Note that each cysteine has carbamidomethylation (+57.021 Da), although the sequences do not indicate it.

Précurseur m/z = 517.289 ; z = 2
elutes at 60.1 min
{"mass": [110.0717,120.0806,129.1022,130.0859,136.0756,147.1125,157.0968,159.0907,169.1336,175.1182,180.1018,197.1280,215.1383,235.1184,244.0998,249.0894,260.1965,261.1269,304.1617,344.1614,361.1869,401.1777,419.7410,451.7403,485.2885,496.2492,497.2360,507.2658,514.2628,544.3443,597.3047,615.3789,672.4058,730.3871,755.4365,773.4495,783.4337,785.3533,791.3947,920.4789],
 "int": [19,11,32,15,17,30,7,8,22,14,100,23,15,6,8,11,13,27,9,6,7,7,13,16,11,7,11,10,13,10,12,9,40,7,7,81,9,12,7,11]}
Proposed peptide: LM(+15.99)TGAGNILK [99%]
Mods: oxidation on M2
Backbone bonds with an ion: 7 of 9
Stretches of unproven order: G6-I8
Peak identities: 129.1022 [y1-H2O] | 130.0859 [y1-NH3] | 147.1125 [y1] | 197.1280 [b2-CH4SO] | 260.1965 [y2] | 261.1269 [b2] | 344.1614 [b3-H2O] | 451.7403 [y9-H2O++] | 485.2885 [parent-CH4SO++] | 544.3443 [y5] | 615.3789 [y6] | 672.4058 [y7] | 755.4365 [y8-H2O] | 773.4495 [y8] | 920.4789 [y9]

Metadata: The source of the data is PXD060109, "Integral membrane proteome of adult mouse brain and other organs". Species sampled: Mus musculus. Sample conditions: genotype: wild type; material: heart; extract: integral membrane fraction (carbonate-extracted); time: adult. Peptides were produced with trypsin as the protease.